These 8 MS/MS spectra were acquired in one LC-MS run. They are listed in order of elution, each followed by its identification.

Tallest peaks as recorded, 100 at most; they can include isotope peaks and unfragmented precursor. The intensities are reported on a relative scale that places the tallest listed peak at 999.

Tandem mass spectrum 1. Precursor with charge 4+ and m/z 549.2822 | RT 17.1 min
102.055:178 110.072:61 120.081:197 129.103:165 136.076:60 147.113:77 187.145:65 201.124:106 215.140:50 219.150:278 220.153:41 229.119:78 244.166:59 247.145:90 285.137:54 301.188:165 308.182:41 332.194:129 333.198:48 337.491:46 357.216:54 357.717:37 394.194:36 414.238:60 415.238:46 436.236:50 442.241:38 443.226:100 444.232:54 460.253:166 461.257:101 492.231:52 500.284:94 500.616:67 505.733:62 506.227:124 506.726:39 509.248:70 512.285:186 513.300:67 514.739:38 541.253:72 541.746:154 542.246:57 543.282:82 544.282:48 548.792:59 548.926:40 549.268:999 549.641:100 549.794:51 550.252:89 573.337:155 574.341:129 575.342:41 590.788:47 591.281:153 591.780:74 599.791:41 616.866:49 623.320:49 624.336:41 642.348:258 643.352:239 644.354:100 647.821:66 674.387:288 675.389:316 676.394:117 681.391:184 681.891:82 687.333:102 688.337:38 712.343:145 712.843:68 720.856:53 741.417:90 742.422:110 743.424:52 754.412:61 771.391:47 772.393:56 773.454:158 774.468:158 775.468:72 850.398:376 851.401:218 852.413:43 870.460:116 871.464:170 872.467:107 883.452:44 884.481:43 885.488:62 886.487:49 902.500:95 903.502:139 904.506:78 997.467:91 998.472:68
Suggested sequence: QSGGRGQYGHAVIEIEPNPGK
Confidence: 0.90
Marked peaks: imm E at 102.055 | imm H at 110.072 | y1-18 at 129.103 | imm Y at 136.076 | y1 at 147.113 | y3 at 301.188 | b10-18^2 at 505.733 | b10-17^2 at 506.227 | b10-17^2+i at 506.726 | y5 at 512.285 | b10^2 at 514.739 | b11-18^2 at 541.253 | b11-17^2 at 541.746 | b11-17^2+i at 542.246 | b12-18^2 at 590.788 | b12-17^2 at 591.281 | b12-17^2+i at 591.780 | b12^2 at 599.791 | y6-18 at 623.320 | b13-17^2 at 647.821 | b14-17^2 at 712.343 | b14-17^2+i at 712.843 | b14^2 at 720.856 | y7 at 754.412 | y8 at 883.452

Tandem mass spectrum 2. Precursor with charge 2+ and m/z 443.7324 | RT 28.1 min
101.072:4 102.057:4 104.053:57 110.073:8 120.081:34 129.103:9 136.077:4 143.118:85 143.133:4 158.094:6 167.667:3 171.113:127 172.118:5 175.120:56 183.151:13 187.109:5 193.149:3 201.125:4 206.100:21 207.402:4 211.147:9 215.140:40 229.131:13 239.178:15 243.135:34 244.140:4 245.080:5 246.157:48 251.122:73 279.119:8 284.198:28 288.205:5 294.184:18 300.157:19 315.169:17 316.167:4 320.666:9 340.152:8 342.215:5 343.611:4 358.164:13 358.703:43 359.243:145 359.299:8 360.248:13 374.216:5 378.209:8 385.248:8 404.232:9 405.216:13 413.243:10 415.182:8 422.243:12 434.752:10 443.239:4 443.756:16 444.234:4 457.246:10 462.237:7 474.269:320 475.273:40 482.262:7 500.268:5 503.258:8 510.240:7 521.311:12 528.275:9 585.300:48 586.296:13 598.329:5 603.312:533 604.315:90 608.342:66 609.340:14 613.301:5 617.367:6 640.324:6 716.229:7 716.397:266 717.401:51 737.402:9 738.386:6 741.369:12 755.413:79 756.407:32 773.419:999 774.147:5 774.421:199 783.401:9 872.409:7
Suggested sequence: MFSVQFK
Confidence: 0.90
Marked peaks: imm Q at 101.072 | imm M at 104.053 | imm F at 120.081 | y1-18 at 129.103 | a2 at 251.122 | b2 at 279.119 | y2 at 294.184 | y6^2 at 378.209 | y3-18 at 404.232 | y3-17 at 405.216 | y3 at 422.243 | y4 at 521.311 | y5 at 608.342 | y5+i at 609.340 | y6-18 at 737.402 | y6-17 at 738.386 | y6 at 755.413
Probably co-isolated: LGLEDLAR, charge 2, m/z 443.76; its peaks: b2 at 171.113 | y1 at 175.120 | y2 at 246.157 | b3 at 284.198 | y3 at 359.243 | b4 at 413.243 | y4 at 474.269 | y5 at 603.312 | y6 at 716.397 | y7 at 773.419

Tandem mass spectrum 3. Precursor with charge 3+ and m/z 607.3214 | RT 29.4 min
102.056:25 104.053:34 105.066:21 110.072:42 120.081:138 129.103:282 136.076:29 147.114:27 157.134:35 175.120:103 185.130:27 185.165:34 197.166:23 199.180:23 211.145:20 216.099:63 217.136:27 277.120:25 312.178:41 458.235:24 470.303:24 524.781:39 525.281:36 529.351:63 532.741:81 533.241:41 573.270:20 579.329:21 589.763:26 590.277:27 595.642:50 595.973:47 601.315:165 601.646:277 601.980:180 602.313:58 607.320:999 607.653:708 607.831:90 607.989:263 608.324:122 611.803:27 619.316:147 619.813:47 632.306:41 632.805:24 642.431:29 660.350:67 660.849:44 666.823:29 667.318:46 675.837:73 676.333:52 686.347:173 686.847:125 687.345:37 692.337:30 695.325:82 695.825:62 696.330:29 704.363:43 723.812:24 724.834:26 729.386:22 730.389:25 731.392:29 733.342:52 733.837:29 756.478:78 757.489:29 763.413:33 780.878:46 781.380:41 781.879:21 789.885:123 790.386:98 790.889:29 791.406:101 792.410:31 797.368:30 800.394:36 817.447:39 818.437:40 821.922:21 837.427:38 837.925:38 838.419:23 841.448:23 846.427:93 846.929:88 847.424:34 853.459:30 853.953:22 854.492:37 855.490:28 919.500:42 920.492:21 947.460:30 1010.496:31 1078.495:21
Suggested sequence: SQVSVPLVADIHFDHR
Confidence: 0.90
Marked peaks: imm H at 110.072 | imm F at 120.081 | y1 at 175.120 | b2 at 216.099 | y2 at 312.178 | precursor-18^3 at 601.315 | precursor-17^3 at 601.646 | precursor-17^3+i at 601.980 | precursor-17^3+2i at 602.313 | precursor^3 at 607.320 | precursor^3+i at 607.653 | precursor^3+2i at 607.989 | precursor^3+3i at 608.324 | y11^2 at 660.350 | y11^2+i at 660.849 | y8 at 1010.496
Probably co-isolated: TERGEINFMIPGEHIEATVER, charge 4, m/z 607.81; its peaks: b6 at 686.347 | y6 at 704.363 | b7 at 800.394 | y7 at 817.447 | b8 at 947.460

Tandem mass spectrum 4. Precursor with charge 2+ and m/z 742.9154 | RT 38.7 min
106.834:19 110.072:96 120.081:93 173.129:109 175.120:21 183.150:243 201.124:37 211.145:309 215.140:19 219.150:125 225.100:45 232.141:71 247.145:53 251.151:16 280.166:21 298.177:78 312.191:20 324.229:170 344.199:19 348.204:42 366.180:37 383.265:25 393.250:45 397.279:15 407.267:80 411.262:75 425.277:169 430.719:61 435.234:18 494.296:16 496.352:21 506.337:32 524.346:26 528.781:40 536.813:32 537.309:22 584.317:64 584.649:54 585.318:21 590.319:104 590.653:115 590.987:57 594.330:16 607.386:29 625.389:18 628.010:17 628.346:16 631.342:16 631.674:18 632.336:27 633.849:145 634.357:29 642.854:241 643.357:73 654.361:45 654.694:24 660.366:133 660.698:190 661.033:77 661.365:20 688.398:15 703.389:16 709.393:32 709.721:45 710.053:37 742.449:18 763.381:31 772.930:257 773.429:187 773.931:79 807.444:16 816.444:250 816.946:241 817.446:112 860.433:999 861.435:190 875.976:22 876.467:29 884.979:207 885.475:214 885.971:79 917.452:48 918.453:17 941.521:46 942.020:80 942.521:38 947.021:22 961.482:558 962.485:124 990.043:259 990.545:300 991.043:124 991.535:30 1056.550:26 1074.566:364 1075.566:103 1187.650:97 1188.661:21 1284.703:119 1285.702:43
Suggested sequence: SLPLLTPMSEIAGR
Confidence: 0.99
Marked peaks: a2 at 173.129 | y1 at 175.120 | LP-28 internal at 183.150 | b2 at 201.124 | LP internal at 211.145 | LT internal at 215.140 | y2 at 232.141 | b3-18 at 280.166 | b3 at 298.177 | LTP internal at 312.191 | LPL internal at 324.229 | a4 at 383.265 | b4-18 at 393.250 | b4 at 411.262 | PLLT internal at 425.277 | y8^2 at 430.719 | a5 at 496.352 | b5-18 at 506.337 | b5 at 524.346 | y10-18^2 at 528.781 | y11^2 at 594.330 | b6-18 at 607.386 | b6 at 625.389 | y6 at 632.336 | y12-18^2 at 633.849 | y12-18^2+i at 634.357 | y12^2 at 642.854 | y12^2+i at 643.357 | y7 at 763.381 | y8 at 860.433 | y8+i at 861.435 | y9 at 961.482 | y9+i at 962.485 | y10-18 at 1056.550 | y10 at 1074.566 | y10+i at 1075.566 | y11 at 1187.650 | y11+i at 1188.661 | y12 at 1284.703 | y12+i at 1285.702

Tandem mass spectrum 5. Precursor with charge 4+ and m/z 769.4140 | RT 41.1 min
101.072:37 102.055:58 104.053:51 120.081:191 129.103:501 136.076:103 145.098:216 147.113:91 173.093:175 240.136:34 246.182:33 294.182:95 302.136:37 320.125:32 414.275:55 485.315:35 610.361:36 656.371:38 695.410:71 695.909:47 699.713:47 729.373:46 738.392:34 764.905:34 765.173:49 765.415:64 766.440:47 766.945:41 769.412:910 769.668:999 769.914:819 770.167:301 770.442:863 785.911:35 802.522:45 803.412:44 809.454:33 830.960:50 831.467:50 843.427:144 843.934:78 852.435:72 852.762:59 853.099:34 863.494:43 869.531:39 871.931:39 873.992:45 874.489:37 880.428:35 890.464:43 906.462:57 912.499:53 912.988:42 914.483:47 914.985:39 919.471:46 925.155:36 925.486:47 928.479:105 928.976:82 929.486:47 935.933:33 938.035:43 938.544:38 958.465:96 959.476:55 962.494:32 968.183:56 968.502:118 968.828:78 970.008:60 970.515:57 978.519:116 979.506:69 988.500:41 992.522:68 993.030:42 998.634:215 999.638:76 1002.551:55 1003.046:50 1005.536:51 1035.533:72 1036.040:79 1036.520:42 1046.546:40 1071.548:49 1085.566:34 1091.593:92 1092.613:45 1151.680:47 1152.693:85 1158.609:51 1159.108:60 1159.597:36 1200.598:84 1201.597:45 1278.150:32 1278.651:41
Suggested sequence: AGRIENTSELEKELDGLKIDDVEIIFK
Confidence: 0.99
Marked peaks: a2 at 101.072 | imm E at 102.055 | imm F at 120.081 | y1-18 at 129.103 | y1 at 147.113 | y2 at 294.182 | y10^2 at 610.361 | y12^2 at 695.410 | y12^2+i at 695.909 | b19^3 at 699.713 | b13^2 at 729.373 | precursor-18^4 at 764.905 | precursor-17^4 at 765.173 | precursor^4 at 769.412 | precursor^4+i at 769.668 | precursor^4+2i at 769.914 | precursor^4+3i at 770.167 | b14^2 at 785.911 | y14^2 at 809.454 | b15^2 at 843.427 | b15^2+i at 843.934 | b23^3 at 852.435 | b23^3+i at 852.762 | b23^3+2i at 853.099 | y7 at 863.494 | b16^2 at 871.931 | y15^2 at 873.992 | y15^2+i at 874.489 | b17-18^2 at 919.471 | b17^2 at 928.479 | b17^2+i at 928.976 | b17^2+2i at 929.486 | y16^2 at 938.035 | y16^2+i at 938.544 | b9 at 958.465 | b9+i at 959.476 | y8 at 978.519 | b18^2 at 992.522 | b18^2+i at 993.030 | y17^2 at 1002.551 | y17^2+i at 1003.046 | b10 at 1071.548 | y9 at 1091.593 | y20-17^2 at 1158.609 | y20-17^2+i at 1159.108 | b11 at 1200.598 | b11+i at 1201.597 | b23^2 at 1278.150 | b23^2+i at 1278.651
Probably co-isolated: TAEEVTKFVMDYEEFEKPVTAATVLVK, charge 4, m/z 769.40; its peaks: b2 at 173.093 | y2 at 246.182 | b3 at 302.136 | b8 at 906.462 | y10 at 998.634 | b9 at 1005.536

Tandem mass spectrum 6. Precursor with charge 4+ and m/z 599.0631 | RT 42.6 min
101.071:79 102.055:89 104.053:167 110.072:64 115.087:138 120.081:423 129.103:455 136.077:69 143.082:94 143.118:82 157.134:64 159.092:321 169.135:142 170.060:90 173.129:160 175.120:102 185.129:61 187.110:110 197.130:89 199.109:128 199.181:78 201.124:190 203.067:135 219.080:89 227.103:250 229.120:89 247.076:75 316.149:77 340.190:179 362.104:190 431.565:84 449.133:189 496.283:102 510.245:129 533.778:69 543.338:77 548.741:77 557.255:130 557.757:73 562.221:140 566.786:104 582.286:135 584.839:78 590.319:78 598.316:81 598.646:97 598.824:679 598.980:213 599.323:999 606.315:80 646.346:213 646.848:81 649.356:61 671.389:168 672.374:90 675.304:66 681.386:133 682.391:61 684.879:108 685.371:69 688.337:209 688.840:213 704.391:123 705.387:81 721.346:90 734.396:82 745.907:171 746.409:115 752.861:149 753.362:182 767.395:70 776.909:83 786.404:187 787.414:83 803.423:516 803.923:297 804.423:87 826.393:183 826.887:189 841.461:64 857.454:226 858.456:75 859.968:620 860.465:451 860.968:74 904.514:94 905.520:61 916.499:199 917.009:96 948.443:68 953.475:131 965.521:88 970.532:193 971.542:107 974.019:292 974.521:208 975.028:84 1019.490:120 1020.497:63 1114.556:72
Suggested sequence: ISDMDILDEDITKTVSAVKDGK
Confidence: 0.99
Marked peaks: imm E at 102.055 | imm M at 104.053 | y1-18 at 129.103 | a2 at 173.129 | y2-17 at 187.110 | b2 at 201.124 | b3 at 316.149 | DMD internal at 362.104 | SDMD internal at 449.133 | b5 at 562.221 | y13-18^2 at 672.374 | b6 at 675.304 | y13^2 at 681.386 | y7 at 704.391 | y14^2 at 745.907 | y14^2+i at 746.409 | y15^2 at 803.423 | y15^2+i at 803.923 | y15^2+2i at 804.423 | y16^2 at 859.968 | y16^2+i at 860.465 | y16^2+2i at 860.968 | y9 at 904.514 | y9+i at 905.520 | y17^2 at 916.499 | y17^2+i at 917.009 | y18^2 at 974.019 | y18^2+i at 974.521 | y18^2+2i at 975.028

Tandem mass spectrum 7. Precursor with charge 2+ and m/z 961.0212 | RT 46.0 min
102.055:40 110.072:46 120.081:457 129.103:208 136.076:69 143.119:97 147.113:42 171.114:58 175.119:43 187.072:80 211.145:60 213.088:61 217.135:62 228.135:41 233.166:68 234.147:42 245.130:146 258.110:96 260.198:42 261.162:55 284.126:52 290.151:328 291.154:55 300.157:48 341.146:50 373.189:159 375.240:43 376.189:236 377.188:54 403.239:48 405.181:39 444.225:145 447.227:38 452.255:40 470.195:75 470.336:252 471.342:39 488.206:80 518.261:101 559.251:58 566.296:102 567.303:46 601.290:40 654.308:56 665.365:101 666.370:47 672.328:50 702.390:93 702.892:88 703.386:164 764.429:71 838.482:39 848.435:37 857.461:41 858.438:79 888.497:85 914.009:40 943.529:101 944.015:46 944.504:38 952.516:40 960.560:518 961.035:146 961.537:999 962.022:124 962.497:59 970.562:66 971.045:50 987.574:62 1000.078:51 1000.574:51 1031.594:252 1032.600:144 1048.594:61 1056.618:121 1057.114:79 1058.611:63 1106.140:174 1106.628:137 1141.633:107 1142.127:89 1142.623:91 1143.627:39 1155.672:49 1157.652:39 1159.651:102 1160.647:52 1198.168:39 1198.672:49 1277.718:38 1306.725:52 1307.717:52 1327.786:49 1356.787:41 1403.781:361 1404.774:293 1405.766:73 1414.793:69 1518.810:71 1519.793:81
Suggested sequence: AAFLDPFQAPVVVNFASK
Confidence: 0.99
Marked peaks: imm F at 120.081 | y1-18 at 129.103 | y1 at 147.113 | y2 at 234.147 | b3 at 290.151 | b3+i at 291.154 | PFQ internal at 373.189 | a4 at 375.240 | FLD internal at 376.189 | b4 at 403.239 | PFQA internal at 444.225 | AFLD internal at 447.227 | y4 at 452.255 | b5 at 518.261 | y5 at 566.296 | y5+i at 567.303 | y6 at 665.365 | y6+i at 666.370 | y13^2 at 702.390 | y13^2+i at 702.892 | y7 at 764.429 | y9-17 at 943.529 | precursor-17^2 at 952.516 | y10 at 1031.594 | y10+i at 1032.600 | y11-18 at 1141.633 | y11 at 1159.651 | y11+i at 1160.647 | y12 at 1306.725 | y13 at 1403.781 | y13+i at 1404.774 | y13+2i at 1405.766 | y14 at 1518.810

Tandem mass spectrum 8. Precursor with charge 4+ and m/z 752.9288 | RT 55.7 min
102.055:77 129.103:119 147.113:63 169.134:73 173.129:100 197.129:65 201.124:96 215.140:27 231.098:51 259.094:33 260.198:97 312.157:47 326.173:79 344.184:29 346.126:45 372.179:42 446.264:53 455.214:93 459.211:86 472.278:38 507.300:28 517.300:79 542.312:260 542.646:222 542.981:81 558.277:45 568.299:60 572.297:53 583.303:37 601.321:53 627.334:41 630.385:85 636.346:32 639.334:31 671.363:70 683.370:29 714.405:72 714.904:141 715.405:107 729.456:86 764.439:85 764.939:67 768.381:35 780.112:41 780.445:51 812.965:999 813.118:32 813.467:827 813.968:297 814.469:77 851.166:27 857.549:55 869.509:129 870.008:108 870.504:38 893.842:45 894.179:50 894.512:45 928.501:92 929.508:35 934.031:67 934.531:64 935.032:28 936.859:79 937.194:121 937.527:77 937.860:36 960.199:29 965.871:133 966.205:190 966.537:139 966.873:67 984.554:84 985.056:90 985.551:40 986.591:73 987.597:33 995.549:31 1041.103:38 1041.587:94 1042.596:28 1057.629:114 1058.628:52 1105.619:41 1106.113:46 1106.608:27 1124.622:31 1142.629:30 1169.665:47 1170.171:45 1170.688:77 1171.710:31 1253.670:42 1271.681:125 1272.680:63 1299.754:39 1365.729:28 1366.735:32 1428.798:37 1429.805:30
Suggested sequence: LSEELVKELTELPVEELAEKVIAGEIK
Confidence: 0.99
Marked peaks: imm E at 102.055 | y1-18 at 129.103 | y1 at 147.113 | PV-28 internal at 169.134 | a2 at 173.129 | PV internal at 197.129 | b2 at 201.124 | LT internal at 215.140 | TE internal at 231.098 | EE internal at 259.094 | y2 at 260.198 | b3-18 at 312.157 | PVE internal at 326.173 | ELT internal at 344.184 | SEE internal at 346.126 | EEL internal at 372.179 | y4 at 446.264 | PVEE internal at 455.214 | b4 at 459.211 | KELT internal at 472.278 | y5 at 517.300 | y15^3 at 542.312 | y15^3+i at 542.646 | y15^3+2i at 542.981 | PVEEL internal at 568.299 | b5 at 572.297 | b11-18^2 at 627.334 | y6 at 630.385 | b11^2 at 636.346 | PVEELA internal at 639.334 | b6 at 671.363 | y13^2 at 714.904 | y13^2+i at 715.405 | y7 at 729.456 | y14^2 at 764.439 | y14^2+i at 764.939 | y21^3 at 780.112 | y21^3+i at 780.445 | y15^2 at 812.965 | y15^2+i at 813.467 | y15^2+2i at 813.968 | y15^2+3i at 814.469 | y8 at 857.549 | y16^2 at 869.509 | y16^2+i at 870.008 | y16^2+2i at 870.504 | y24^3 at 893.842 | y24^3+i at 894.179 | y24^3+2i at 894.512 | b8 at 928.501 | b8+i at 929.508 | y17^2 at 934.031 | y17^2+i at 934.531 | y17^2+2i at 935.032 | y25^3 at 936.859 | y25^3+i at 937.194 | y25^3+2i at 937.527 | y25^3+3i at 937.860 | y26^3 at 965.871 | y26^3+i at 966.205 | y26^3+2i at 966.537 | y26^3+3i at 966.873 | y18^2 at 984.554 | y18^2+i at 985.056 | y18^2+2i at 985.551 | y9 at 986.591 | y9+i at 987.597 | y19^2 at 1041.103 | b9 at 1041.587 | b9+i at 1042.596 | y10 at 1057.629 | y10+i at 1058.628 | y20^2 at 1105.619 | y20^2+i at 1106.113 | y20^2+2i at 1106.608 | b10-18 at 1124.622 | b10 at 1142.629 | y21^2 at 1169.665 | y21^2+i at 1170.171 | b11-18 at 1253.670 | b11 at 1271.681 | b11+i at 1272.680 | y12 at 1299.754 | y13 at 1428.798 | y13+i at 1429.805

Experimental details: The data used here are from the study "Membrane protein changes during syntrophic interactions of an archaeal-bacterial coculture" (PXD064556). The study covers Nitratidesulfovibrio vulgaris str. Hildenborough and Methanococcus maripaludis S2. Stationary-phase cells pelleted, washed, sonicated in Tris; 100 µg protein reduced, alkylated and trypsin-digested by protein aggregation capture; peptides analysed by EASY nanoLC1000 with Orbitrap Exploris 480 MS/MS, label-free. Experimental condition: material: whole cells; medium: CCMA medium, anaerobic, 37 °C; time: stationary phase. The digest was prepared with trypsin. Spectra from Orbitrap Exploris 480, fragmentation method HCD.